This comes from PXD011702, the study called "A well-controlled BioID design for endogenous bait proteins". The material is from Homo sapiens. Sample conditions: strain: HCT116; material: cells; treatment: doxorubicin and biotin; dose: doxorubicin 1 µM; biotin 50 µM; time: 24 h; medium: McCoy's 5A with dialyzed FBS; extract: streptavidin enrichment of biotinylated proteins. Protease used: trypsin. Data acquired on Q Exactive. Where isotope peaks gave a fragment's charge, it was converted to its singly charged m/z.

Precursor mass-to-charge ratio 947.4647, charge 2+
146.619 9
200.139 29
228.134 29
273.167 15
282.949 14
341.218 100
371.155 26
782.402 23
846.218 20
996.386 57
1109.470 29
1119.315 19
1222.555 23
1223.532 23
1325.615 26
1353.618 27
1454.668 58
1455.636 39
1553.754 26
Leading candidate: NLLVTMLIDQLC(+305.07)GR
Assignment confidence: moderate
Neutral mass: 1892.915 Da
Explained peaks:
341.218 → b3
996.386 → y6
200.139 → a2
228.134 → b2
1109.470 → y7
1222.555 → y8